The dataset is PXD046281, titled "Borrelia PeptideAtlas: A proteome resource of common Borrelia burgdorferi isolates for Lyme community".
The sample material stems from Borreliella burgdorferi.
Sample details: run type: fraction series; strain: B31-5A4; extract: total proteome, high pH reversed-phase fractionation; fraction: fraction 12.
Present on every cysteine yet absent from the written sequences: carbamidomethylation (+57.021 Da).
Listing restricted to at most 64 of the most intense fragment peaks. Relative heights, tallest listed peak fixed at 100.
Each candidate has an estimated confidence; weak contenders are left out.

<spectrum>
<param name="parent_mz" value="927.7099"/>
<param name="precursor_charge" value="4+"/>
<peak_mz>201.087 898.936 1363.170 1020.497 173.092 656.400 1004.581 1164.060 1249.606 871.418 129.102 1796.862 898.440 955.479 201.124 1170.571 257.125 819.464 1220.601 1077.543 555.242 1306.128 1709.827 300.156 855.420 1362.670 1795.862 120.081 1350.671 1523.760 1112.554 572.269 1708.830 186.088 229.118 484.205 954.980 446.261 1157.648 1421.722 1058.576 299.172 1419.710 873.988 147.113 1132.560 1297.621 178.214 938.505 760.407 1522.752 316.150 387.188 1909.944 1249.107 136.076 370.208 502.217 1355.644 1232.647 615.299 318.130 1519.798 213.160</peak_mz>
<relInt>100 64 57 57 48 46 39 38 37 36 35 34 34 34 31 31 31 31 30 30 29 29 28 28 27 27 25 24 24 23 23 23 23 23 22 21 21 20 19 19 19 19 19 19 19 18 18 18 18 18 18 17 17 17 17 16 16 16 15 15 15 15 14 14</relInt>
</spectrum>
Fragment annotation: none
Sequence: not identified